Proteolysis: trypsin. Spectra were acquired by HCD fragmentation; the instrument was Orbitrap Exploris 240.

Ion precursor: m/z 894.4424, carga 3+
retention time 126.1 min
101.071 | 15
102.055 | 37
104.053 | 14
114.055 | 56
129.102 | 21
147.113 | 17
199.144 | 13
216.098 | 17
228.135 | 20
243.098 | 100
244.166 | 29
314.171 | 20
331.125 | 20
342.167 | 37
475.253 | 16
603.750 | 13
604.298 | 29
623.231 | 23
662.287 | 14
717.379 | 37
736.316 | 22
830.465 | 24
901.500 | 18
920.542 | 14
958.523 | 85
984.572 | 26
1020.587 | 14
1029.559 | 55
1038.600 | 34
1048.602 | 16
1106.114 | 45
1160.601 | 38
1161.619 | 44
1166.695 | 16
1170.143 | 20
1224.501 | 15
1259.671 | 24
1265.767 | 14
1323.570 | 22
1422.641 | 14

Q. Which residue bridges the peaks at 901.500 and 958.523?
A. Peak-to-peak difference 57.023; matches glycine (G), residue mass 57.021.

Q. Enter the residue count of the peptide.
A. Residues: 26.

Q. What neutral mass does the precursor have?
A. Taking the proton mass 1.00728 off the m/z and then multiplying by 3 gives 2680.305 Da.

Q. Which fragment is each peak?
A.
ion	m/z
imm. Q	101.071
imm. E	102.055
imm. M	104.053
y1-H2O	129.102
y1	147.113
int. VV	199.144
b2	216.098
b3	331.125
y4	475.253
y5	604.298
b5	623.231
y6	717.379
b6	736.316
y7	830.465
y8	901.500
y9	958.523
y10	1029.559
y11	1160.601
b12	1224.501
y12	1259.671
b13	1323.570
b14	1422.641

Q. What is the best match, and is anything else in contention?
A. SQDYEIGDGTTGVVVMAGALLEQAEK (0.99)

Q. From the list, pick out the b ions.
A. b2, b3, b5, b6, b12, b13 and b14.

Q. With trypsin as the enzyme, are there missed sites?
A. None present.